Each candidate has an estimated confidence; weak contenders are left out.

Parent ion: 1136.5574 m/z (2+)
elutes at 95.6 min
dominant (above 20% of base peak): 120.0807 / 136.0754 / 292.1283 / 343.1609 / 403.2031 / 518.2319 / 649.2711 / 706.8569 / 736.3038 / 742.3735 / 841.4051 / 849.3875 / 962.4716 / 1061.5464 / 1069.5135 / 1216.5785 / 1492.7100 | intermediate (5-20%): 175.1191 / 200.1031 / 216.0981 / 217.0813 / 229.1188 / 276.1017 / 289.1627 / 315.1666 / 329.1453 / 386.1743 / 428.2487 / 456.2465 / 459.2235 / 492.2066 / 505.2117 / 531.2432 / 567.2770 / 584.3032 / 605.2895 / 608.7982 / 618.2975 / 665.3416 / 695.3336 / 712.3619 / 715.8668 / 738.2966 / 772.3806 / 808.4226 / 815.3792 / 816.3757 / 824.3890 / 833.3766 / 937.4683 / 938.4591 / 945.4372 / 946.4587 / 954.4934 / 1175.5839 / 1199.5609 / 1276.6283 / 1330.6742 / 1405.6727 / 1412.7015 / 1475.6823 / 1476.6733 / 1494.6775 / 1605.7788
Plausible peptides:
  SQVQTHISDTNVILSMDNNR 99%
PTMs: none
Molecular formula: C92H154N30O35S
Precursor mass error: +3.9 ppm
Matched intensity: 48%
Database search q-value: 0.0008
Organism: Homo sapiens
Observed mass: 2271.100 Da
Specificity: one end was not made by the enzyme
Order not fixed by the main ion series: S1-Q2, Q4-D9
Ion assignments: y1 175.12, y2 289.16, y3 403.20, y4 518.23, y5 649.27, y6 736.30, y7 849.39, y8 962.47, y9 1061.55, y10 1175.58, y11 1276.63, b2 216.10, b3 315.17, b13^2 712.36, y3-NH3 386.17, y8-NH3 945.44, DT internal 217.08, TNVI internal 428.25

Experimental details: The sample was prepared from Homo sapiens. Sample conditions: material: skin. Digest: trypsin. Acquisition: HCD on Orbitrap Exploris 480.